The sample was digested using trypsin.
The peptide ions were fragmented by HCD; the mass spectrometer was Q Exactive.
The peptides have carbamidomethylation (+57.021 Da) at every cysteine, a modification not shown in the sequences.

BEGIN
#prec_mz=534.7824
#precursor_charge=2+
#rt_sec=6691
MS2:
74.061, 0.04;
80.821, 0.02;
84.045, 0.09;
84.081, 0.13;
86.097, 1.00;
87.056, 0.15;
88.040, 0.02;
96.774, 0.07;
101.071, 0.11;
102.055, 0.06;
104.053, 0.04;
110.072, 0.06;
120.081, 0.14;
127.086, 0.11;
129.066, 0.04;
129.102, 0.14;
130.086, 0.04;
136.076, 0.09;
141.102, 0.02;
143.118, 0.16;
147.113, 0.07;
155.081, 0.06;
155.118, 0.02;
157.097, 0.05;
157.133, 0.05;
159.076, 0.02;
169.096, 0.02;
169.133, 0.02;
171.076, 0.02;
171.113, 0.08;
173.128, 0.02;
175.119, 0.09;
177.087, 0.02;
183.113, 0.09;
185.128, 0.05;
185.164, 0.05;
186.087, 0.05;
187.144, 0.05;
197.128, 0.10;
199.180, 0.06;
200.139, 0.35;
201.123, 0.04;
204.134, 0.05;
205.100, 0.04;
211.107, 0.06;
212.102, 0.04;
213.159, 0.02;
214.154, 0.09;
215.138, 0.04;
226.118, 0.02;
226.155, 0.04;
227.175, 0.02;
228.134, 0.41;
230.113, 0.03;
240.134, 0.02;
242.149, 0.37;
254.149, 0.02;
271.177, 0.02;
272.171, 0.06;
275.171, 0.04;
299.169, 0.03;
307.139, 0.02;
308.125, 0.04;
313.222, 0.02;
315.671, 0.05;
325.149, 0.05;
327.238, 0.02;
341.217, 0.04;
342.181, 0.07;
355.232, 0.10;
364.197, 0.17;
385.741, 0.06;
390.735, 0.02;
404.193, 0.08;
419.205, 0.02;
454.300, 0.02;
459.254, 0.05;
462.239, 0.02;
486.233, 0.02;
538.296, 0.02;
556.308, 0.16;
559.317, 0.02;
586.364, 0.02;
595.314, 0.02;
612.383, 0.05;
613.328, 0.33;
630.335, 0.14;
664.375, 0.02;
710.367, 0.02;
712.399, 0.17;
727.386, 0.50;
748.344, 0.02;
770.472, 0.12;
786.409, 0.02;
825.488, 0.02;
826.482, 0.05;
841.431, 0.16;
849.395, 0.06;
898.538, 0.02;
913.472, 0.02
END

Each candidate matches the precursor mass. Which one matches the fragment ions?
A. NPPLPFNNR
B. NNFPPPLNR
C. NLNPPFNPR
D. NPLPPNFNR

C - NLNPPFNPR. A count of matched b and y ions gives 2 for A, 1 for B, 8 for C and 2 for D.

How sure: highly likely
Marked peaks: 175.119 = y1 | 272.171 = y2 | 630.335 = y5 | 315.671 = y5^2 | 727.386 = y6 | 364.197 = y6^2 | 841.431 = y7 | 228.134 = b2 | 710.367 = y6-17 | 211.107 = b2-17 | 325.149 = b3-17 | 87.056 = a1 | 200.139 = a2 | 212.102 = NP internal | 342.181 = PPF internal | 86.097 = immonium L/I | 120.081 = immonium F